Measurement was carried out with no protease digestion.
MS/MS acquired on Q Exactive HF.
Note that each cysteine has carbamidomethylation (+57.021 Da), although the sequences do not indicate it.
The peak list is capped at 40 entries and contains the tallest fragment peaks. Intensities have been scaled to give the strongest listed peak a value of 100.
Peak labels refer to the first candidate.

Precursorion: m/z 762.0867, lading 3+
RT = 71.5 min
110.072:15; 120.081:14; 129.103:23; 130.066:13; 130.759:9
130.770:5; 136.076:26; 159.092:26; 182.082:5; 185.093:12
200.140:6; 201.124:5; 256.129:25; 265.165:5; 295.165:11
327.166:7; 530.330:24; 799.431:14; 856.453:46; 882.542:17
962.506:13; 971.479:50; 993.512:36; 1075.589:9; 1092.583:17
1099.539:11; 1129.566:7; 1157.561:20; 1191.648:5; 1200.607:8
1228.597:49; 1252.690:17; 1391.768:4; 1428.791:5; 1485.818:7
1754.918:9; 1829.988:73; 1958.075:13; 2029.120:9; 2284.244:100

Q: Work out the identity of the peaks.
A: Imm-H at 110.072; b2 at 185.093; int. AK at 200.140; int. LS at 201.124; b3 at 256.129; b4 at 327.166; y4 at 530.330; y7 at 799.431; y8 at 856.453; b10-H2O at 962.506; y9 at 993.512; b11-H2O at 1075.589; y10 at 1092.583; y11 at 1191.648; y13 at 1391.768; b14 at 1428.791; b15 at 1485.818; b18 at 1754.918; y17 at 1829.988; y18 at 1958.075; y19 at 2029.120; prec at 2284.244

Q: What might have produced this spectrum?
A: [Acetyl]-AAAAKPNNLSLVVHGPGDLRLE (prob. 99%)

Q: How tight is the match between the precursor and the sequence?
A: Calculation gives m/z 762.0851, hence an error of +2.1 ppm.

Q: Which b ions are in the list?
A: b2, b3, b4, b14, b15 and b18.

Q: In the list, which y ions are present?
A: y4, y7, y8, y9, y10, y11, y13, y17, y18 and y19.

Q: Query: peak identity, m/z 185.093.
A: The ion b2 gives the peak at m/z 185.093; it corresponds to the first 2 residues (AA), charge 1+.